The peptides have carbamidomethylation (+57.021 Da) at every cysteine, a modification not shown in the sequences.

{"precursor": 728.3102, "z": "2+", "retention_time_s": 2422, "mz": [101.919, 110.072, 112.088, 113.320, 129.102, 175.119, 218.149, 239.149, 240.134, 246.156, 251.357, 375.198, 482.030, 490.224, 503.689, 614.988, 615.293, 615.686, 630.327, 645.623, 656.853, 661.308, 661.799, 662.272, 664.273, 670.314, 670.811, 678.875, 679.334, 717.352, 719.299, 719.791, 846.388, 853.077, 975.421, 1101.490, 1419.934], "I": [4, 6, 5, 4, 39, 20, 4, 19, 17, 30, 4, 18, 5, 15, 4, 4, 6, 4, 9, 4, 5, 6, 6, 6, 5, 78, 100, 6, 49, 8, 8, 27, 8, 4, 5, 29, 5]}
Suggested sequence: QKGS(+79.97)EENLDEAR - 0.99
Modified residues: phosphorylation on S4; Theoretical neutral mass: 1454.6039 Da; Error: +1.4 ppm; Explained intensity: 37%; Bond coverage: 7 of 11; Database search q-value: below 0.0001; Protein: Alpha-adducin (ADD1, P35611); Taxon: Homo sapiens; Precursor neutral mass: 1454.606 Da; Residues whose order the peaks leave open: K2-E5, N7-L8
Ions assigned: y1 +R = 175.119, y2 +A = 246.156, y3 +E = 375.198, y4 +D = 490.224, y6 +NL = 717.352, y7 +E = 846.388, y11++ = 664.273, y10-H3PO4 = 1101.490, y11-H3PO4++ = 615.293, b2-H2O = 239.149, b2-NH3 = 240.134, prec-H2O++ = 719.299, prec-NH3++ = 719.791, imm(R-NH3) = 112.088

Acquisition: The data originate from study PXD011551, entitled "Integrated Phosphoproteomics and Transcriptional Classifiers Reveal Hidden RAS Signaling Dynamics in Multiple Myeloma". This one is from Homo sapiens. Cells lysed in guanidine HCl, trypsin digested, desalted on C18, phosphopeptides enriched by Fe3+-IMAC; nanoLC 3.5 h gradient on C18, Q Exactive Plus, data-dependent HCD, label-free. Experimental condition: health: multiple myeloma; strain: MM.1S; extract: phosphopeptide enrichment (Fe3+-IMAC). The peptides result from digestion with trypsin. Instrument used: Q Exactive Plus. Fragmentation used: HCD.